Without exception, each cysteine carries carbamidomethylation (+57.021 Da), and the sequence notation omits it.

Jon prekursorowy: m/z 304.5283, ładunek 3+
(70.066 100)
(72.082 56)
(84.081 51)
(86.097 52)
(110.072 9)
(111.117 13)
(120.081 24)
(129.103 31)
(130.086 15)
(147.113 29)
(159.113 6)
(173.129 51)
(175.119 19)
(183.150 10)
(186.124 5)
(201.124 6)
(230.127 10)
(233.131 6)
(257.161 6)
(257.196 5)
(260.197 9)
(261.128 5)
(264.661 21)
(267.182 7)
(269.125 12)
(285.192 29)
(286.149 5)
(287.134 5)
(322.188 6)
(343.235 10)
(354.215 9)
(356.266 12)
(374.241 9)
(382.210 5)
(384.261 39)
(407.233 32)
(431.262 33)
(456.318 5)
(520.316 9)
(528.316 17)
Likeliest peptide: KGVVPGGGLK
Estimated confidence: 99%
Other candidates: none
PTMs: none; Explained intensity: 69%; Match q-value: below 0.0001; Source protein: Eukaryotic translation initiation factor 3 subunit J (EIF3J, O75822); Neutral mass: 910.563 Da; Residues the ladder does not order: K1-G2
Interpreted peaks:
70.066 P immonium
72.082 V immonium
84.081 K-17 immonium
86.097 L/I immonium
129.103 y1-18
130.086 y1-17
147.113 y1
159.113 y3^2
186.124 b2
257.196 a3
260.197 y2
264.661 y6^2
267.182 b3-18
269.125 internal-PGGG
285.192 b3
356.266 a4
374.241 y4
382.210 internal-PGGGL
384.261 b4
431.262 y5
528.316 y6

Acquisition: Sample origin: Homo sapiens. The enzyme used for digestion was trypsin. Instrument: Q Exactive HF, HCD.